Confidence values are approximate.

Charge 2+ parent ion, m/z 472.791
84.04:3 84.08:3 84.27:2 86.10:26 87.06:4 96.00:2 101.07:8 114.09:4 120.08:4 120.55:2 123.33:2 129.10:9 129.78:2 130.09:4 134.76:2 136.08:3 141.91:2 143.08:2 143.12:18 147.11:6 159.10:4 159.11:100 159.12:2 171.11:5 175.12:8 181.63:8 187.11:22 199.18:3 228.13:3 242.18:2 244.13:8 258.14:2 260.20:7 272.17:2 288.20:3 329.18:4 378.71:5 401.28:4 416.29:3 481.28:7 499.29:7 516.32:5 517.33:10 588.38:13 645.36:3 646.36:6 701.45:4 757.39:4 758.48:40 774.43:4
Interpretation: SVGLATGVIK (very high, 99%)
Monoisotopic mass: 943.5702 Da; Explained intensity: 70%; Bond coverage: 7 of 9; Precursor neutral mass: 943.567 Da; Termini: one end was not made by the enzyme; Residues whose order the peaks leave open: S1-V2, G7-V8
What each peak is:
159.11 a2+
758.48 y8+
86.10 immonium L/I
187.11 b2+
143.12 internal-GL-CO
588.38 y6+
517.33 y5+
129.10 y1-H2O+
244.13 b3+
260.20 y2+
147.11 y1+
171.11 internal-GL
701.45 y7+
329.18 internal-ATGV
130.09 y1-NH3+
416.29 y4+
84.08 immonium K-NH3
258.14 internal-TGV

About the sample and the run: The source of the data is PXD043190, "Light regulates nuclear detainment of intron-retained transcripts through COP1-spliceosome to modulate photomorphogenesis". The sample originates from Arabidopsis thaliana. Sample details: genotype: DCS2 overexpression (YFP tag); treatment: immunoprecipitation bait DCS2 (YFP tag). Protease: trypsin. Measured on Orbitrap Fusion (HCD).